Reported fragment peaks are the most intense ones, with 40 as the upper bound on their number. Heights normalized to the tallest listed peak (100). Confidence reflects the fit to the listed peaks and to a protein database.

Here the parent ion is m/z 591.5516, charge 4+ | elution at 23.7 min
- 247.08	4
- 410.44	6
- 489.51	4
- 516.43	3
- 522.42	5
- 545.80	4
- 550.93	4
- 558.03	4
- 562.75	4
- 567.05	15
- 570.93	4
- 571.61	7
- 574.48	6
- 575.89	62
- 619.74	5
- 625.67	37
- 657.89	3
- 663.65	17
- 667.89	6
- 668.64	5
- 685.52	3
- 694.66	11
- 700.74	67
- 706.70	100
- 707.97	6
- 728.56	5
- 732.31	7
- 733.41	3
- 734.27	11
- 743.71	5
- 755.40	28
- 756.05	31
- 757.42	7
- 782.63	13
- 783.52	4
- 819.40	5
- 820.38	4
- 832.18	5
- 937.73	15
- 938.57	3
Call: VM[+15.9949]ENPNVTKDELSASTDKLQK
Estimated probability: 99%
Runners-up: none
Monoisotopic mass: 2362.1686 Da
Precursor error: +3.7 ppm
Explained intensity: 44%
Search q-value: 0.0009
Protein match: Heat shock 70 kDa protein, mitochondrial, putative (Tb06.4F7.750, Q585X3)
Species: Trypanosoma brucei
Fragment ions: {"y4": 516.43, "y7 +STD": 819.40, "y10^2 +LSA": 545.80, "y12^2 +DE": 667.89, "y14^2 +TK": 782.63, "y15^2 +V": 832.18, "y17^2 +PN": 937.73, "y17^3": 625.67, "y18^3 +N": 663.65, "y19^3 +E": 706.70, "y20^3 +M[+15.9949]": 755.40, "b2 +VM[+15.9949]": 247.08}

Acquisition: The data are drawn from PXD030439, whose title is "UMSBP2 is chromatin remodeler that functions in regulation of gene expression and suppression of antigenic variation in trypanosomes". Species of origin: Trypanosoma brucei. The sample: material: cell lysate; treatment: affinity pull-down with TbUMSBP2 bait; extract: high-salt eluate, SDS-PAGE gel band, tryptic digest. Digestion enzyme: trypsin. Run on LTQ Orbitrap, fragmented with CID. The fragment scans are low resolution (about ±0.5 m/z).